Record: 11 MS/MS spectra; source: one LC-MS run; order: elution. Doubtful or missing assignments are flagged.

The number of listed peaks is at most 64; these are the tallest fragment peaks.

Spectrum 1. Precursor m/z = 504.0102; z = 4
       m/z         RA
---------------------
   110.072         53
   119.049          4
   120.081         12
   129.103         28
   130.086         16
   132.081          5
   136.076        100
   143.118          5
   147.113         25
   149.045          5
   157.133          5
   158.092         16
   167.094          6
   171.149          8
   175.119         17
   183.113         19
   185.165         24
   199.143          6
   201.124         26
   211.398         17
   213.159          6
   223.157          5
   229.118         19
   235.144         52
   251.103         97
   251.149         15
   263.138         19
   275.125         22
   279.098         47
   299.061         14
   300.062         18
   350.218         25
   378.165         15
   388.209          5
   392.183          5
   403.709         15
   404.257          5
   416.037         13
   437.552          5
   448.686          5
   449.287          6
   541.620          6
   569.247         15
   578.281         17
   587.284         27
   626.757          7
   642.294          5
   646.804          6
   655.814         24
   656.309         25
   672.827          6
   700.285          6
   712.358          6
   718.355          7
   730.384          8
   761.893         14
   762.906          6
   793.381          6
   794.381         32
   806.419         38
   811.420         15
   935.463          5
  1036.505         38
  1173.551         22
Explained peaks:
y1 +K	147.113
y4 +GSL	404.257
y8	806.419
y8++	403.709
y9 +E	935.463
y10 +T	1036.505
y11 +H	1173.551
y11++	587.284
y12++ +H	655.814
y12+++	437.552
y13++ +I	712.358
y14++ +V	761.893
y15++ +V	811.420
b2 +ID	229.118
b3 +Y	392.183
y1-H2O	129.103
y1-NH3	130.086
y11-H2O++	578.281
y12-H2O++	646.804
a2	201.124
internal VV-CO	171.149
internal VI-CO	185.165
internal VV	199.143
internal VI	213.159
internal IH-CO	223.157
internal YV-CO	235.144
internal DY-CO	251.103
internal IH	251.149
internal YV	263.138
internal HH	275.125
internal DY	279.098
internal VIH	350.218
internal DYV	378.165
internal IHH	388.209
internal VVIH	449.287
imm H	110.072
imm Y	136.076
ID: IDYVVIHHTEPD(-h2o)HAGSLK
Confidence in the match: leaning

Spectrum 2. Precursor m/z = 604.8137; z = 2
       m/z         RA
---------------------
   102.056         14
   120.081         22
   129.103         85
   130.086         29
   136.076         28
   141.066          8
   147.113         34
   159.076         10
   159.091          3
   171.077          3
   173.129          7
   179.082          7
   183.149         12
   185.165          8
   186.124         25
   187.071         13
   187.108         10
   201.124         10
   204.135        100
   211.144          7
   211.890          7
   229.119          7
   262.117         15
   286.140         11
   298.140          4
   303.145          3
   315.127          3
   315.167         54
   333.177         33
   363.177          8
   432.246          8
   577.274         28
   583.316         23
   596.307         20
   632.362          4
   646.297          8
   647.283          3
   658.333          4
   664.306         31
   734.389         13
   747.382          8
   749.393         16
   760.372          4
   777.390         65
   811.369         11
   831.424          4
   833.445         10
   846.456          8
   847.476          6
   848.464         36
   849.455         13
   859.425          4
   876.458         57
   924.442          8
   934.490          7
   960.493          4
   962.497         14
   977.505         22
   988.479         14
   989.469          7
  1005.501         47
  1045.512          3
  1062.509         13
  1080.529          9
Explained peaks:
y1 +K	147.113
y2 +G	204.135
y3 +E	333.177
y4 +V	432.246
y6 +SL	632.362
y7 +D	747.382
y8 +V	846.456
b2 +(carb)-YR	363.177
b4 +VD	577.274
b5 +S	664.306
b6 +L	777.390
b7 +V	876.458
b8 +E	1005.501
y1-H2O	129.103
y1-NH3	130.086
y2-H2O	186.124
y2-NH3	187.108
y3-H2O	315.167
b5-H2O	646.297
b5-NH3	647.283
b7-NH3	859.425
b8-NH3	988.479
a1	179.082
a6	749.393
a7	848.464
a8	977.505
precursor-NH3++	596.307
internal EG-CO	159.076
internal SL-CO	173.129
internal EG	187.071
internal SL	201.124
internal VE	229.119
internal VEG	286.140
imm E	102.056
imm Y	136.076
ID: (carb)-YRVDSLVEGK
Confidence in the match: fairly confident
Chemical formula: C52H85N15O18 | Calculated mass: 1207.6197 Da

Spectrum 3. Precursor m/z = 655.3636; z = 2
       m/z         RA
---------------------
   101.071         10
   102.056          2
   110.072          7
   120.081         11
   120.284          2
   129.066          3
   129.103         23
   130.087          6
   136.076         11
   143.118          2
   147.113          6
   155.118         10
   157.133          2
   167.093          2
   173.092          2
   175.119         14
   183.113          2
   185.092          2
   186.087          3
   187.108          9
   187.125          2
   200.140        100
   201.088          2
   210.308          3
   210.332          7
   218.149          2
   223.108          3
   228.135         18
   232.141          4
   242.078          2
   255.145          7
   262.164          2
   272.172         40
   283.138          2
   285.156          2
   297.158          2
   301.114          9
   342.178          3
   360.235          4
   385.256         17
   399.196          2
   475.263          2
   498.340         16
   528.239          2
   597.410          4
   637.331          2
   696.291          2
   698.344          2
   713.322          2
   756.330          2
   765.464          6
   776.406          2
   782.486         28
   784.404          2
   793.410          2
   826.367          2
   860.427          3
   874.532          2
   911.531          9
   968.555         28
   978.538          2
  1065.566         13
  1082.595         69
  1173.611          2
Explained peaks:
y1 +R	175.119
y2 +P	272.172
y3 +I	385.256
y4 +I	498.340
y5 +V	597.410
y7 +QG	782.486
y8 +E	911.531
y9 +G	968.555
y10 +N	1082.595
b2 +(cam)-GL	228.135
b3 +N	342.178
b4 +G	399.196
b5 +E	528.239
b7 +QG	713.322
y2-NH3	255.145
y7-NH3	765.464
y10-NH3	1065.566
b7-NH3	696.291
a2	200.140
internal QG	186.087
internal LNG	285.156
internal NGE	301.114
imm Q	101.071
imm E	102.056
ID: (cam)-GLNGEQGVIIPR
Confidence in the match: leaning

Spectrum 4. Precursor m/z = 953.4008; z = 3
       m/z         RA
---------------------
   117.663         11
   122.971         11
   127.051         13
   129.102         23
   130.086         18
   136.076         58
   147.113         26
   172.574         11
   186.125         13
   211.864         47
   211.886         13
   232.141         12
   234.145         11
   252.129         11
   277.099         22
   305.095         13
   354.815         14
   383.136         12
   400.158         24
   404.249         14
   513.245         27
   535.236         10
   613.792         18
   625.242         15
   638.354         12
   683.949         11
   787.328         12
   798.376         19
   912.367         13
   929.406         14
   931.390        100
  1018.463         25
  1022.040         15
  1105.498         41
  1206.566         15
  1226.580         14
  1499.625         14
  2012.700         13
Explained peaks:
y1 +K	147.113
y4 +GSI	404.249
y6 +YA	638.354
y7 +C(cam)	798.376
y9 +GY	1018.463
y10 +S	1105.498
y11 +T	1206.566
b3 +(cam)-NNN	400.158
b4 +L	513.245
b6 +NC(cam)	787.328
b8 +AA	929.406
y1-H2O	129.102
y1-NH3	130.086
b3-NH3	383.136
b8-NH3	912.367
imm Y	136.076
ID: (cam)-NNNLNC(cam)AATNC(cam)AYNTSGYC(cam)YAGSIK
Confidence in the match: doubtful

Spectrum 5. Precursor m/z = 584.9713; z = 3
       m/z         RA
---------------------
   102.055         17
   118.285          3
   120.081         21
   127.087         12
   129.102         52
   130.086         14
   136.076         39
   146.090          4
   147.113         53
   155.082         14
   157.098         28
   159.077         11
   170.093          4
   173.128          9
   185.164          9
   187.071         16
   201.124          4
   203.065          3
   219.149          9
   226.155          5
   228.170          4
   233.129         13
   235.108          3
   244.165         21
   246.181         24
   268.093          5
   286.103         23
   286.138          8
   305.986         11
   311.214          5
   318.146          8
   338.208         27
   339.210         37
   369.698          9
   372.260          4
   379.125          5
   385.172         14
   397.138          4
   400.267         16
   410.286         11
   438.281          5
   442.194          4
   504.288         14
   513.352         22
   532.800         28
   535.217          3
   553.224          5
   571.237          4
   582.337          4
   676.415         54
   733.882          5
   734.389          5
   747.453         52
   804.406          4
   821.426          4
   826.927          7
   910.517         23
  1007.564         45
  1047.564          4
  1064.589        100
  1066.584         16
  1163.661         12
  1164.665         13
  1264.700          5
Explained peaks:
y1 +K	147.113
y2 +P	244.165
y3 +R	400.267
y4 +L	513.352
y5 +Y	676.415
y6 +A	747.453
y7 +Y	910.517
y8 +P	1007.564
y8++	504.288
y9 +G	1064.589
y9++	532.800
y10 +V	1163.661
y10++	582.337
y11 +T	1264.700
y13++ +N(deam)S	733.882
y15++ +GE	826.927
b2 +VG	157.098
b3 +E	286.138
y1-NH3	130.086
y2-H2O	226.155
y9-NH3	1047.564
b6-H2O	571.237
a2	129.102
internal GP-CO	127.087
internal GP	155.082
internal GE-CO	159.077
internal TV-CO	173.128
internal GE	187.071
internal TV	201.124
internal N(deam)S	203.065
internal YA	235.108
internal GPY	318.146
imm E	102.055
imm Y	136.076
y13++ 13C	734.389
y10 13C	1164.665
ID: VGEN(deam)STVGPYAYLRPK selected as M+1
Confidence in the match: fairly confident
Chemical formula: C79H122N20O25 | Calculated mass: 1750.8890 Da | From protein: Bifunctional protein GlmU (glmU, Q181B4)

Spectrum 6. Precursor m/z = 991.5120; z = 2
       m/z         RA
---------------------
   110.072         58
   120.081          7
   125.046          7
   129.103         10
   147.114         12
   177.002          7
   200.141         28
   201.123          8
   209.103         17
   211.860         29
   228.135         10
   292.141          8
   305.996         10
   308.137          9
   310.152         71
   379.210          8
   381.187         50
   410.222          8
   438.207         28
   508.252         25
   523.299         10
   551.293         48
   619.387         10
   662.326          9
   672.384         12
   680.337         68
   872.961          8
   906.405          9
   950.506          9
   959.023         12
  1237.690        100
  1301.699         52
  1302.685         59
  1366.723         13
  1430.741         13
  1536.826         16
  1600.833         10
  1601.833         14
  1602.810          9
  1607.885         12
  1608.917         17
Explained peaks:
y13	1301.699
y14 +E	1430.741
y16 +GL	1600.833
b3 +TAH	310.152
b4 +A	381.187
b5 +G	438.207
b6 +L	551.293
b7 +E	680.337
y13-CH4SO	1237.690
y17-CH4SO	1607.885
b3-H2O	292.141
b7-H2O	662.326
a6	523.299
internal IS	201.123
internal AH	209.103
internal HAGL	379.210
imm H	110.072
y16 13C	1601.833
ID: TAHAGLEPEAGISAIM(ox)VAAR selected as M+1
Confidence in the match: fairly confident
Chemical formula: C84H141N25O28S | Calculated mass: 1980.0099 Da | From protein: Peptidase T, M20B family (CD630_35210, Q181C0)

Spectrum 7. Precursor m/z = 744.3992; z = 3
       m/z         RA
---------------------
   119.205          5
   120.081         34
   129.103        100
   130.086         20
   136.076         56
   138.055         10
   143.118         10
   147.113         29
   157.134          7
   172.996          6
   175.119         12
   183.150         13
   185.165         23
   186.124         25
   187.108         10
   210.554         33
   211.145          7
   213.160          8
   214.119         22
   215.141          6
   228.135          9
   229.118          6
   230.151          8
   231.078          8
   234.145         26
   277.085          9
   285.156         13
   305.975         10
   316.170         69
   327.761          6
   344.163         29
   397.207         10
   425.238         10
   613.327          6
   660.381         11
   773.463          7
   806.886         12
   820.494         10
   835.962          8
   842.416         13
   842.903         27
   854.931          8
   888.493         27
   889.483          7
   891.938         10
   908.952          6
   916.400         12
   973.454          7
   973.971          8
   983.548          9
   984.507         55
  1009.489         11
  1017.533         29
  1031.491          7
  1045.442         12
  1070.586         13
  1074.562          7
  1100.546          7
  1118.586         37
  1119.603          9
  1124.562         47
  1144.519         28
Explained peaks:
y1 +K	147.113
y2 +S	234.145
y3 +Y	397.207
y8	984.507
b5	660.381
b6 +L	773.463
b7 +D	888.493
b8 +E	1017.533
b9 +T	1118.586
b14++	835.962
y1-H2O	129.103
y1-NH3	130.086
internal PLVD	425.238
imm Y	136.076
ID: RIQVYLDETKPLVDYYSK selected as M+1
Confidence in the match: confident
Chemical formula: C103H160N24O31 | Calculated mass: 2229.1681 Da | From protein: Adenylate kinase (adk, Q18CH9)

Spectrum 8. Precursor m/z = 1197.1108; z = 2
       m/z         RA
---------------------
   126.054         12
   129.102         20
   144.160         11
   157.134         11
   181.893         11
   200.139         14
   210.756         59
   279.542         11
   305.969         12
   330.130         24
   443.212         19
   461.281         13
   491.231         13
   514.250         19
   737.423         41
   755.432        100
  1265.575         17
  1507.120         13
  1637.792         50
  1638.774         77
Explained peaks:
y4	461.281
y14	1637.792
b4	443.212
b5 +A	514.250
b7 +KI	755.432
y1-H2O	129.102
b7-H2O	737.423
a2	157.134
internal AK	200.139
internal EEA	330.130
ID: ALEEAKIPYIC(cam)AEDNLTNISK selected as M+1
Confidence in the match: tentative
Other possibilities: ALEEAKIPYIC(cam)AEDN(deam)LTNISK (doubtful)
Either deamidation, or the instrument picked a heavier isotope.

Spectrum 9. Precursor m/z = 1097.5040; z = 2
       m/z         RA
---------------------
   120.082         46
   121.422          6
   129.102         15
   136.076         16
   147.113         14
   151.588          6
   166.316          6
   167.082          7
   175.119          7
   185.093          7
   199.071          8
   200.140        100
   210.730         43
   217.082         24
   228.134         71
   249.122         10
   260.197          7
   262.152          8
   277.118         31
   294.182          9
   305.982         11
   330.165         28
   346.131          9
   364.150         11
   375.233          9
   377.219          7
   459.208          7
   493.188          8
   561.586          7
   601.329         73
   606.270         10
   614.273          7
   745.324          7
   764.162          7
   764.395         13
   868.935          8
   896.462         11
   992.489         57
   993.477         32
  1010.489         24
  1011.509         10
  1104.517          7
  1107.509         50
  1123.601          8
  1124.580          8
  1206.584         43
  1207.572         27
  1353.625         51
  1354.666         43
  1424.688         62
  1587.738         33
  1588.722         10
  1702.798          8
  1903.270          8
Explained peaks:
y1 +R	175.119
y2 +S	262.152
y3 +I	375.233
y5 +PE	601.329
y6 +Y	764.395
y8 +NN	992.489
y9 +D	1107.509
y10 +V	1206.584
y11 +F	1353.625
y12 +A	1424.688
y13 +Y	1587.738
b2 +FE	277.118
b3 +S	364.150
b4 +E	493.188
b5 +L	606.270
a2	249.122
internal ES-H2O	199.071
internal ES	217.082
internal SEL	330.165
internal ESEL	459.208
imm F	120.082
imm Y	136.076
ID: FESELYAFVDNNYPEISR selected as M+1
Confidence in the match: fairly confident
Chemical formula: C100H141N23O33 | Calculated mass: 2192.0062 Da | From protein: ATP synthase subunit alpha (atpA, Q180W8)

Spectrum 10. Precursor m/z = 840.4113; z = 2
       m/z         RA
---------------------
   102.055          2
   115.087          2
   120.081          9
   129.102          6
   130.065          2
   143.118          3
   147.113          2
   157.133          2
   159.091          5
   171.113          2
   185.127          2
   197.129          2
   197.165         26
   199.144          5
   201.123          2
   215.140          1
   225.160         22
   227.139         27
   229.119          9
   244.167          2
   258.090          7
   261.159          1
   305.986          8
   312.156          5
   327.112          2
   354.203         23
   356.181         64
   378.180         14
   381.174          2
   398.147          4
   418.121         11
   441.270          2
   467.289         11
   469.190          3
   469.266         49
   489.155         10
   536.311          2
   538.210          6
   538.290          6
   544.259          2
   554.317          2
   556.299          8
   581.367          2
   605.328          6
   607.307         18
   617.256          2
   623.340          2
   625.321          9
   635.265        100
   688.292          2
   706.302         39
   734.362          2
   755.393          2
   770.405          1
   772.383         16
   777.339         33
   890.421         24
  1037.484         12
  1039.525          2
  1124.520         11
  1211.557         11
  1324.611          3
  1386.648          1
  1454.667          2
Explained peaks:
y1 +K	147.113
y3 +C(cam)A	378.180
y4 +C(cam)	538.210
y5 +P	635.265
y6 +A	706.302
y7 +A	777.339
y8 +I	890.421
y9 +F	1037.484
y10 +S	1124.520
y11 +S	1211.557
b2 +(fo)-VV	227.139
b3 +E	356.181
b4 +L	469.266
b5 +S	556.299
y1-H2O	129.102
y2-NH3	201.123
b5-H2O	538.290
b6-H2O	625.321
b7-H2O	772.383
a2	199.144
a4	441.270
internal IA-CO	157.133
internal IA	185.127
internal VE	229.119
internal PC(cam)	258.090
internal FI	261.159
internal PC(cam)C(cam)	418.121
internal APC(cam)C(cam)	489.155
imm E	102.055
imm F	120.081
ID: (fo)-VVELSSFIAAPC(cam)C(cam)AK
Confidence in the match: fairly confident
Chemical formula: C73H118N18O23S2 | Calculated mass: 1678.8059 Da | From protein: (R)-2-hydroxy-4-methylpentanoate CoA-transferase (hadA, Q5U921)

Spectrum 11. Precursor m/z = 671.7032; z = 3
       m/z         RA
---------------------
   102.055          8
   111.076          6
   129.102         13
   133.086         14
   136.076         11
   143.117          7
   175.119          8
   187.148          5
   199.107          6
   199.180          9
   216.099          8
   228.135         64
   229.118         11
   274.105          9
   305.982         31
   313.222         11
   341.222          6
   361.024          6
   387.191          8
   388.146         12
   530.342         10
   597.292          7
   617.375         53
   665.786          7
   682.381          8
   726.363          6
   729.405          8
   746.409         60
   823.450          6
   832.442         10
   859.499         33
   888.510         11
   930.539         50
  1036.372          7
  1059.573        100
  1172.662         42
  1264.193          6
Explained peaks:
y1 +R	175.119
y4 +GK(cam)I	530.342
y5 +S	617.375
y6 +E	746.409
y7 +L	859.499
y8 +A	930.539
y9 +E	1059.573
y10 +I	1172.662
y13++ +GDL	729.405
b3 +GGL	228.135
b4 +I	341.222
a4	313.222
internal NT	216.099
internal DL	229.118
internal TGD	274.105
internal TGDL	387.191
internal NTGD	388.146
imm E	102.055
ID: GGLINTGDLIEALESGK(cam)IR
Confidence in the match: leaning

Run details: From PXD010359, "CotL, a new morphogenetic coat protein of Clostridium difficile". Organism: Clostridioides difficile 630. Proteolysis was carried out with trypsin. Mass spectrometer: Q Exactive HF. Fragmentation method: HCD.